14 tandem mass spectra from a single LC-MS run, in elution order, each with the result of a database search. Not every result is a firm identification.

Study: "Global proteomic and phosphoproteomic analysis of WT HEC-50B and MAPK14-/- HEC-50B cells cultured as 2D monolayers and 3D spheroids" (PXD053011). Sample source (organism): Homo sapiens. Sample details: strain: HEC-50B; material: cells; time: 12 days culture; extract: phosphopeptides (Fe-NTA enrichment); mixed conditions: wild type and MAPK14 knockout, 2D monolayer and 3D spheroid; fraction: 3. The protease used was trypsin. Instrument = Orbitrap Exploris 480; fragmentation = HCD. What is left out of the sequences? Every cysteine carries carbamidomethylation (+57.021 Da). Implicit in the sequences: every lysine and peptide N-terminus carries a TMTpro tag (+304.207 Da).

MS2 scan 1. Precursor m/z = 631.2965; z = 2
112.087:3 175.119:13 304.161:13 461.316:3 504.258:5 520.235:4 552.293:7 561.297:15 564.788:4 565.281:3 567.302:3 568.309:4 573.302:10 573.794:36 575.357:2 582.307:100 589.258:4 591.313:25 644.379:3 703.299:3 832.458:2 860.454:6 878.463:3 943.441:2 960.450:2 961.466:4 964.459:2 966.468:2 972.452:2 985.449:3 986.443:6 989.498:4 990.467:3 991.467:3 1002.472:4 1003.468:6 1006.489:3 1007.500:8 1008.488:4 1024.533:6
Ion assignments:
mz,ion
175.119,y1+
304.161,y2+
520.235,y4+
461.316,b1+
575.357,b2+
589.258,y5-H3PO4+
703.299,y6-H3PO4+
644.379,b3-H3PO4+
860.454,b5-H3PO4+
989.498,b6-H3PO4+
582.307,parent-H3PO4++
112.087,imm(R-NH3)
Best hit: RNS(+79.97)SEER
Probability: 0.98

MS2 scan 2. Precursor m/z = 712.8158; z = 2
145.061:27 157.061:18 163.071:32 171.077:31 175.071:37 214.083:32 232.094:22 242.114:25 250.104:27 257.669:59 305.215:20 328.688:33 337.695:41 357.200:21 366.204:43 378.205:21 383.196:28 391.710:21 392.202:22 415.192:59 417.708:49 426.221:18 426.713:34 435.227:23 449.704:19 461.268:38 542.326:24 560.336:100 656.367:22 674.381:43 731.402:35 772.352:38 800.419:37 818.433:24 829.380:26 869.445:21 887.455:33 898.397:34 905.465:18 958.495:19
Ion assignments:
mz,ion
163.071,y2+
250.104,y3+
772.352,b4+
829.380,b5+
145.061,y2-H2O+
232.094,y3-H2O+
461.268,b2-H3PO4+
560.336,b3-H3PO4+
674.381,b4-H3PO4+
731.402,b5-H3PO4+
818.433,b6-H3PO4+
898.397,b6-H2O+
905.465,b7-H3PO4+
305.215,tag ion
Best hit: SS(+79.97)VNGSSATSSG
Probability: 0.65
Lower-ranked matches: S(+79.97)SVNGSSATSSG (confidence 0.30)
The fragments leave the site open.

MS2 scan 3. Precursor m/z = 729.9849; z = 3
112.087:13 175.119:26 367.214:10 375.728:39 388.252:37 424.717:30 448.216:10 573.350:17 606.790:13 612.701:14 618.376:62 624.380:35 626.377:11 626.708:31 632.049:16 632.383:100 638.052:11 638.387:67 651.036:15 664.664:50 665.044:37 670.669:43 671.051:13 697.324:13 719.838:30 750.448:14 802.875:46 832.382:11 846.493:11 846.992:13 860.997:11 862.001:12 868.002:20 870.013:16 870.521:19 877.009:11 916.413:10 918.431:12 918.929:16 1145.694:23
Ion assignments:
mz,ion
175.119,y1+
448.216,y4+
832.382,y8+
606.790,y11++
719.838,y13++
802.875,y15-H3PO4++
697.324,parent-H3PO4+++
112.087,imm(R-NH3)
Best hit: T(+79.97)PS(+79.97)PESHRSPAEGSER
Probability: 0.90

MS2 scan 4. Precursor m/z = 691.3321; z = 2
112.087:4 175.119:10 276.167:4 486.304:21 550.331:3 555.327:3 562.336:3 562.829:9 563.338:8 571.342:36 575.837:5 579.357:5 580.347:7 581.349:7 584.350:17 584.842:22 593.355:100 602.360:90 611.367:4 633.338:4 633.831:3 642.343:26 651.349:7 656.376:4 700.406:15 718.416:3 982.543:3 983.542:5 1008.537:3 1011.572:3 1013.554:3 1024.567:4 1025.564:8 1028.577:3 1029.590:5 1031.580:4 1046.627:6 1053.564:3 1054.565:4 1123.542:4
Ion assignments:
mz,ion
175.119,y1+
276.167,y2+
486.304,y4+
555.327,y5-H3PO4+
656.376,y6-H3PO4+
1008.537,b6-H3PO4+
642.343,parent-H3PO4++
112.087,imm(R-NH3)
Best hit: S(+79.97)RTS(+79.97)PITR
Probability: 0.95

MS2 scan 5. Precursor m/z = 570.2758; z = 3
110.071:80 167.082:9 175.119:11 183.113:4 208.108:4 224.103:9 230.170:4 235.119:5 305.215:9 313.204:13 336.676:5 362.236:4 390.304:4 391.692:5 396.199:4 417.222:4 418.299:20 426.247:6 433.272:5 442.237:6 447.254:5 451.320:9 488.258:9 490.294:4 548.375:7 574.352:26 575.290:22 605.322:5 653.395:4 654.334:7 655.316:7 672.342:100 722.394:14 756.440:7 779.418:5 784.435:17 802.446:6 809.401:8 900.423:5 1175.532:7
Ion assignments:
mz,ion
175.119,y1+
417.222,y4+
488.258,y5+
575.290,y6+
336.676,y7++
809.401,y8+
418.299,b1+
900.423,b5+
654.334,y7-H2O+
655.316,y7-NH3+
396.199,y8-H2O++
574.352,b3-H3PO4+
802.446,b5-H3PO4+
390.304,a1+
235.119,HP internal
110.071,imm(H)
305.215,tag ion
Best hit: ISS(+79.97)PMHPSAGGQR
Probability: 0.80
Lower-ranked matches: IS(+79.97)SPMHPSAGGQR (confidence 0.20)
The fragments leave the site open.

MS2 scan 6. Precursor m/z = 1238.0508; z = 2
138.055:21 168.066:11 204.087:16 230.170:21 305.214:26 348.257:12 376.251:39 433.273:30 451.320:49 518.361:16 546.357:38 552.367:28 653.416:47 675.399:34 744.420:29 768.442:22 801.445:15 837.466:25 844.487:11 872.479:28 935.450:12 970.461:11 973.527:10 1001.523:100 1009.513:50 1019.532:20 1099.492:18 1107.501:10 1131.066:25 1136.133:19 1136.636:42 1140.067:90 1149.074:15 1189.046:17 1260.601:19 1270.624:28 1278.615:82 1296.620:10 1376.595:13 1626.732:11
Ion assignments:
mz,ion
451.320,y1+
552.367,y2+
653.416,y3+
768.442,y4+
935.450,y5+
1376.595,y10+
376.251,b1+
433.273,b2+
546.357,b3+
675.399,b4+
970.461,b7+
1099.492,b8+
837.466,y5-H3PO4+
1009.513,y7-H3PO4+
1278.615,y10-H3PO4+
744.420,b5-H3PO4+
801.445,b6-H3PO4+
872.479,b7-H3PO4+
1001.523,b8-H3PO4+
1270.624,b11-H3PO4+
348.257,a1+
518.361,a3+
1189.046,parent-H3PO4++
305.214,tag ion
Best hit: AGLES(+79.97)GAEPGDGDS(+79.97)DTTK
Probability: 0.99

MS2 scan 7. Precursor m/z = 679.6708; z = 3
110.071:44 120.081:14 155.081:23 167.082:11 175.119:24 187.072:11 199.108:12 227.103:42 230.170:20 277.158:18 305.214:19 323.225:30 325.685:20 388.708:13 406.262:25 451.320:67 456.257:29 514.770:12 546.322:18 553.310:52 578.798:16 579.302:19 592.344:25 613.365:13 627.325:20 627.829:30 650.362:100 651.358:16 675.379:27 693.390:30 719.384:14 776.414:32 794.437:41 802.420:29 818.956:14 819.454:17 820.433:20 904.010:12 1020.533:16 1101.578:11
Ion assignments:
mz,ion
175.119,y1+
456.257,y4+
553.310,y5+
277.158,y5++
650.362,y6+
325.685,y6++
406.262,b1+
592.344,b2+
693.390,b3+
794.437,b4+
1020.533,b6+
719.384,y7-H3PO4+
820.433,y8-H3PO4+
675.379,b3-H2O+
199.108,TP internal
227.103,PE internal
305.214,tag ion
Best hit: TWTTPEVTS(+79.97)PPPSPR
Probability: 0.98

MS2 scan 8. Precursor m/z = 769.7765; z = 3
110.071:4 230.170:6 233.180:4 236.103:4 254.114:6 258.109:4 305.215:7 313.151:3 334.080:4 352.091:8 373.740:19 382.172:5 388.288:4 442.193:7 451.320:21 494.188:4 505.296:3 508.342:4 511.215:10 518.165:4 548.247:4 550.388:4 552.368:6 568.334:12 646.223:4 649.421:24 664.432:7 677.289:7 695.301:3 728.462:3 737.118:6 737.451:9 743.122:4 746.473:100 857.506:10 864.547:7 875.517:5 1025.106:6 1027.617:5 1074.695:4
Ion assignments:
mz,ion
451.320,y1+
550.388,y2+
664.432,y3+
864.547,y5+
505.296,b2+
568.334,b5-H3PO4++
737.118,parent-H3PO4+++
305.215,tag ion
737.451,parent-H3PO4+++ M+1
Best hit: AEEKS(+79.97)PISINVK
Probability: 0.99

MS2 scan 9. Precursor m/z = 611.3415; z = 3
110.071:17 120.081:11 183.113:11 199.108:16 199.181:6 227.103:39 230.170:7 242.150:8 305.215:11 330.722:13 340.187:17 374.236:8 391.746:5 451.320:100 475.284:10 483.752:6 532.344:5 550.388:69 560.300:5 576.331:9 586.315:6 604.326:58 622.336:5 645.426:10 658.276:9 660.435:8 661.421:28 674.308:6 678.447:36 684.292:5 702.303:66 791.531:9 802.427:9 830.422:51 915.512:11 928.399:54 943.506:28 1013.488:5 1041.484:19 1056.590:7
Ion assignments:
mz,ion
451.320,y1+
550.388,y2+
678.447,y3+
791.531,y4+
702.303,b3+
928.399,b5+
1041.484,b6+
660.435,y3-H2O+
661.421,y3-NH3+
475.284,b2-H3PO4+
604.326,b3-H3PO4+
684.292,b3-H2O+
830.422,b5-H3PO4+
943.506,b6-H3PO4+
1056.590,b7-H3PO4+
674.308,a3+
1013.488,a6+
199.108,EP-CO internal
227.103,EP internal
242.150,IQ internal
340.187,PEL internal
305.215,tag ion
Best hit: S(+79.97)TEPELIQVK
Probability: 0.90
Lower-ranked matches: ST(+79.97)EPELIQVK (confidence 0.10)
The fragments leave the site open.

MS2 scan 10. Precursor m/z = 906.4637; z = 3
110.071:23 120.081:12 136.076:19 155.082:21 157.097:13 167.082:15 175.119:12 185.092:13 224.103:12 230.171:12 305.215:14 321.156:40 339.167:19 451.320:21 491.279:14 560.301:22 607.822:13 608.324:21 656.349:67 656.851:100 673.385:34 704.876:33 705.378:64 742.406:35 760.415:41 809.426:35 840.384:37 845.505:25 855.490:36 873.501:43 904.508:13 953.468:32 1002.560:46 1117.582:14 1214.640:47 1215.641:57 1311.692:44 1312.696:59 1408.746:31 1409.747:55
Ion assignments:
mz,ion
175.119,y1+
1002.560,y9+
1117.582,y10+
1214.640,y11+
607.822,y11++
1311.692,y12+
656.349,y12++
1408.746,y13+
704.876,y13++
491.279,b2+
560.301,b3-H3PO4+
673.385,b4-H3PO4+
760.415,b5-H3PO4+
840.384,b5-H2O+
873.501,b6-H3PO4+
953.468,b6-H2O+
155.082,PG internal
157.097,PS-CO internal
167.082,PS-H2O internal
185.092,PS internal
339.167,PGPS internal
305.215,tag ion
656.851,y12++ M+1
1215.641,y11+ M+1
1312.696,y12+ M+1
Best hit: GES(+79.97)LSLPGPSPPPDGTEQVIISR
Probability: 0.99

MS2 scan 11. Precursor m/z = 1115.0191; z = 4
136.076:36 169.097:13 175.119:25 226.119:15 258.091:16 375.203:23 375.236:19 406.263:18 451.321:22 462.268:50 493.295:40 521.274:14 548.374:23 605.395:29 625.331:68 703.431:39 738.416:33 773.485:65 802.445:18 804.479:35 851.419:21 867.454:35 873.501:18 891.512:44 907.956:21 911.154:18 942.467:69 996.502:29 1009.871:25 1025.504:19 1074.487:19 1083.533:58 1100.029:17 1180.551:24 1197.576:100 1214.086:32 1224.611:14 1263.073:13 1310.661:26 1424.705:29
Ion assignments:
mz,ion
175.119,y1+
375.236,y3+
462.268,y4+
625.331,y5+
738.416,y6+
867.454,y7+
996.502,y8+
1083.533,y9+
1197.576,y10+
1310.661,y11+
1424.705,y12+
406.263,b1+
493.295,b2+
703.431,b4+
804.479,b5+
891.512,b6+
851.419,b14++
907.956,b15++
1263.073,b21++
1180.551,y10-NH3+
873.501,b6-H2O+
942.467,b16-H3PO4++
1074.487,b18-H2O++
1100.029,b19-H3PO4++
1214.086,b21-H3PO4++
136.076,imm(Y)
Best hit: TSPLTSPTNCSHGGLS(+79.97)PSMLDYDTENLNSEEIYSSLR
Probability: 0.85
Lower-ranked matches: none of these (confidence 0.15)

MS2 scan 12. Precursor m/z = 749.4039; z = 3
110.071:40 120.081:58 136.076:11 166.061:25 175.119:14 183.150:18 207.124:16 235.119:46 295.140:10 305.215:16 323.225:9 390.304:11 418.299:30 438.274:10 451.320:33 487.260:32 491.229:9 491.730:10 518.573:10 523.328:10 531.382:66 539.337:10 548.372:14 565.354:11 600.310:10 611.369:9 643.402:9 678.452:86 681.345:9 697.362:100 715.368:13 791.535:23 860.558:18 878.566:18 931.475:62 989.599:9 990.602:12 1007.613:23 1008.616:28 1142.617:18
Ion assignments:
mz,ion
175.119,y1+
418.299,b1+
531.382,b2+
678.452,b3+
791.535,b4+
878.566,b5+
1007.613,b6+
600.310,y5-H3PO4+
697.362,y6-H3PO4+
931.475,y8-H3PO4+
860.558,b5-H2O+
989.599,b6-H2O+
390.304,a1+
207.124,PH-CO internal
235.119,PH internal
110.071,imm(H)
120.081,imm(F)
305.215,tag ion
1008.616,b6+ M+1
Best hit: LLFISEPIPHPS(+79.97)NELR
Probability: 0.99

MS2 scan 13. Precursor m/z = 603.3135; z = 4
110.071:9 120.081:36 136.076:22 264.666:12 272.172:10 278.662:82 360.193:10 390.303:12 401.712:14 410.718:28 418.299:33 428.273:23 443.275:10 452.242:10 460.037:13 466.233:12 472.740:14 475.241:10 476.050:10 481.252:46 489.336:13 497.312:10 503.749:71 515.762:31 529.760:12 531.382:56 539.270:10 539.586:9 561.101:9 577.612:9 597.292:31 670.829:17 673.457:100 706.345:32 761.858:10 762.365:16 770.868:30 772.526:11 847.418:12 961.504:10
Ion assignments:
mz,ion
272.172,y2+
428.273,y3+
961.504,y8+
481.252,y8++
418.299,b1+
531.382,b2+
673.457,b4+
772.526,b5+
847.418,y7-NH3+
472.740,y8-NH3++
515.762,y9-H3PO4++
597.292,y10-H3PO4++
670.829,y11-H3PO4++
706.345,y12-H3PO4++
770.868,y13-H3PO4++
390.303,a1+
110.071,imm(H)
120.081,imm(F)
136.076,imm(Y)
Best hit: LLAAVEAFYS(+79.97)PPSHDRPR
Probability: 0.99

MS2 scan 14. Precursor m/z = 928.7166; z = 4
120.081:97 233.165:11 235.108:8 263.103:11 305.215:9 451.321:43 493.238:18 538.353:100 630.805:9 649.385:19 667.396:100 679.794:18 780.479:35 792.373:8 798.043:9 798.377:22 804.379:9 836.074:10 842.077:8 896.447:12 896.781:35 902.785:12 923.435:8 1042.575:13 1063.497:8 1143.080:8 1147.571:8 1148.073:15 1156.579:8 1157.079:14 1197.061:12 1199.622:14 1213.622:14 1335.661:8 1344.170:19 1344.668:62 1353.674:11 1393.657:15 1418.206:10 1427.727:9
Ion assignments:
mz,ion
451.321,y1+
538.353,y2+
667.396,y3+
780.479,y4+
1042.575,y6+
493.238,b5++
679.794,b8++
649.385,y3-H2O+
630.805,b8-H3PO4++
1156.579,b19-H3PO4++
1197.061,b19-NH3++
1344.170,b22-H3PO4++
235.108,FD-CO internal
263.103,FD internal
120.081,imm(F)
305.215,tag ion
1157.079,b19-H3PO4++ M+1
Best hit: IRS(+79.97)EDEEDLGNARPSAPSTLFDFLESK
Probability: 0.90